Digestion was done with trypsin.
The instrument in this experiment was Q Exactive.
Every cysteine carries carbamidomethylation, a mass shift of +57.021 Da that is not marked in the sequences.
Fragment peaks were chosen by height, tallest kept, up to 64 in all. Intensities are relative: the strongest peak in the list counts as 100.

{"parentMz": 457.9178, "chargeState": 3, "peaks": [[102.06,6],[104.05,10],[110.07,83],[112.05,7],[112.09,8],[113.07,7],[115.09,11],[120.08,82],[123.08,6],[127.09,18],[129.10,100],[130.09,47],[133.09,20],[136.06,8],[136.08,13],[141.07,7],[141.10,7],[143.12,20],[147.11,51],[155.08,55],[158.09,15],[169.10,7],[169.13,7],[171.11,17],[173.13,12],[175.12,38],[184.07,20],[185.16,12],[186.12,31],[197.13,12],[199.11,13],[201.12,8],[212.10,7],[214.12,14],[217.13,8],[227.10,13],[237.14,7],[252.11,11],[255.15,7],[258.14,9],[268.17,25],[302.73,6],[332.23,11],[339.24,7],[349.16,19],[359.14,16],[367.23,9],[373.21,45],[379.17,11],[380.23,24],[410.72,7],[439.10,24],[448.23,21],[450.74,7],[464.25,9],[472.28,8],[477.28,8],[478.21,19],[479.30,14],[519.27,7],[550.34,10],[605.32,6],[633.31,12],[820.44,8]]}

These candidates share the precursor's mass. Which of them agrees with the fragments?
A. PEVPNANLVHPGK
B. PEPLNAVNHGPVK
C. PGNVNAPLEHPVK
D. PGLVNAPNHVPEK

D, that is, PGLVNAPNHVPEK.

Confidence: 99%
Peak annotations:
  129.10 y1-H2O+
  110.07 Imm-H
  155.08 b2+
  147.11 y1+
  130.09 y1-NH3+
  373.21 y3+
  268.17 b3+
  448.23 int PNHV
  349.16 int PNH
  127.09 a2+
  464.25 b5-NH3+
  258.14 y2-H2O+
  367.23 b4+
  820.44 y7+
  472.28 y4+
  339.24 a4+
  410.72 y7++
  450.74 b9++
  102.06 Imm-E